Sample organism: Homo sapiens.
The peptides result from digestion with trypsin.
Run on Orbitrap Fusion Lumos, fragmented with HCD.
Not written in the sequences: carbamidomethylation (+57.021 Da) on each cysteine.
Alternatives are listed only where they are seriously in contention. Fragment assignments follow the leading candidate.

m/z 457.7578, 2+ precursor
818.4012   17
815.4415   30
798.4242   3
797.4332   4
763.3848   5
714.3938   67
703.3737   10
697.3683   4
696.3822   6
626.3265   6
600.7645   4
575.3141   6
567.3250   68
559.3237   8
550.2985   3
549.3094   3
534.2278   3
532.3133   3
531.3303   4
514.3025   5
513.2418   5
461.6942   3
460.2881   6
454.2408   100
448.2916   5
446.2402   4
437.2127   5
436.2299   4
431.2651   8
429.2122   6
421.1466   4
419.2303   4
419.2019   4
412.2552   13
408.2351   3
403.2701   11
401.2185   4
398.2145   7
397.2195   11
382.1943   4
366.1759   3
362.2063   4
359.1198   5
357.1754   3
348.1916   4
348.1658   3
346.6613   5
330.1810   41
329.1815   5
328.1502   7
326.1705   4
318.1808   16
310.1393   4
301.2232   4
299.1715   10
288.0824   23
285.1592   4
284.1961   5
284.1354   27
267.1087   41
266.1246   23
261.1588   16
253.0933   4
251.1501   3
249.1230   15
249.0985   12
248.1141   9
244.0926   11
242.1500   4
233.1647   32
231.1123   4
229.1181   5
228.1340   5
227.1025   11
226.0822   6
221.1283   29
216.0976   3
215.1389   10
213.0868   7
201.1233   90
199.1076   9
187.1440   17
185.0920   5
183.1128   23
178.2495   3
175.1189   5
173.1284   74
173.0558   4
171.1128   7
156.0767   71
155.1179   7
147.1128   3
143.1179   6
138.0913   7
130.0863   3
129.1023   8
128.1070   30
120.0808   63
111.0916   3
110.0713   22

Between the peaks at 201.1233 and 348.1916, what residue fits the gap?
Taking the difference yields 147.0683, in agreement with phenylalanine (F), residue mass 147.0684.

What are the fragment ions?
110.0713 immonium H; 120.0808 immonium F; 143.1179 internal-LG-CO; 156.0767 y1; 171.1128 internal-LG; 173.1284 a2; 183.1128 b2-H2O; 201.1233 b2; 221.1283 internal-TF-CO; 231.1123 internal-TF-H2O; 233.1647 internal-FL-CO; 242.1500 internal-LQ; 249.1230 internal-TF; 261.1588 internal-FL; 266.1246 y2-H2O; 267.1087 y2-NH3; 284.1354 y2; 284.1961 internal-LGL; 299.1715 internal-GLQ; 318.1808 internal-FLG; 330.1810 b3-H2O; 348.1916 b3; 362.2063 internal-TFL; 397.2195 y3; 412.2552 internal-LGLQ; 419.2303 internal-TFLG; 431.2651 internal-FLGL; 436.2299 y4-H2O; 437.2127 y4-NH3; 454.2408 y4; 550.2985 y5-NH3; 567.3250 y5; 697.3683 y6-NH3; 714.3938 y6; 797.4332 y7-H2O; 815.4415 y7

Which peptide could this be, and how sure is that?
VTFLGLQH (confident)